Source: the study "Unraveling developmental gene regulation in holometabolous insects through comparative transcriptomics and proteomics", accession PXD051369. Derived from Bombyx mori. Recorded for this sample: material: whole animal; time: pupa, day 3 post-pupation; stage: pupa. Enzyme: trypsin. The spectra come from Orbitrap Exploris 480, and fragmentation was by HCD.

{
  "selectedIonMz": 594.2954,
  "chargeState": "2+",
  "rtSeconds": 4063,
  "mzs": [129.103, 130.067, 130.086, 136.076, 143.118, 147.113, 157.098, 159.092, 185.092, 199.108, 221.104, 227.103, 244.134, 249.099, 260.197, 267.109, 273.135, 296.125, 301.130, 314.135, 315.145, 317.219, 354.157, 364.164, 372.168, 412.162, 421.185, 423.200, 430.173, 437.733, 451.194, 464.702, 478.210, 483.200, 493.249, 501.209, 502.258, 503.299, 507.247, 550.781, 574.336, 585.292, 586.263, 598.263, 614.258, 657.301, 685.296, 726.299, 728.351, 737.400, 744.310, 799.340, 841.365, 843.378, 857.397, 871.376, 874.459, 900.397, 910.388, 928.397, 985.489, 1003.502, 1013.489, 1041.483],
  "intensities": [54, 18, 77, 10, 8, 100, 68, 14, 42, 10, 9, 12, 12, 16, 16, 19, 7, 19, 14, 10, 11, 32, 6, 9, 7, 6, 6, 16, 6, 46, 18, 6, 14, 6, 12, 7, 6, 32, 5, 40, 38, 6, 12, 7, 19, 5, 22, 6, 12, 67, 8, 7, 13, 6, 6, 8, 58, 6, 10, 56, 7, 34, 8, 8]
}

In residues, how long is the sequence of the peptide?
The peptide is 10 residues long.

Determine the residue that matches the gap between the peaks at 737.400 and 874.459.
Gap: 137.059 | Match: histidine (H) | Residue mass: 137.059

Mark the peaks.
147.113 y1, 260.197 y2, 317.219 y3, 503.299 y4, 574.336 y5, 737.400 y6, 874.459 y7, 437.733 y7^2+, 1003.502 y8, 502.258 y8^2+, 550.781 y9^2+, 185.092 b2, 314.135 b3, 451.194 b4, 614.258 b5, 685.296 b6, 871.376 b7, 928.397 b8, 464.702 b8^2+, 1041.483 b9, 129.103 y1-H2O, 130.086 y1-NH3, 985.489 y8-H2O, 493.249 y8-H2O^2+, 296.125 b3-H2O, 910.388 b8-H2O, 157.098 a2, 423.200 a4, 586.263 a5, 657.301 a6, 843.378 a7, 900.397 a8, 1013.489 a9, 585.292 precursor-H2O^2+, 199.108 internal PE-CO, 227.103 internal PE, 249.099 internal EH-H2O, 267.109 internal EH, 273.135 internal HY-CO, 301.130 internal HY, 315.145 internal AWG, 364.164 internal PEH, 372.168 internal HYA, 412.162 internal EHY-H2O, 421.185 internal YAW, 430.173 internal EHY, 478.210 internal YAWG, 501.209 internal EHYA, 598.263 internal PEHYA, 136.076 imm(Y), 159.092 imm(W)

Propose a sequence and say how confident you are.
SPEHYAWGIK, firm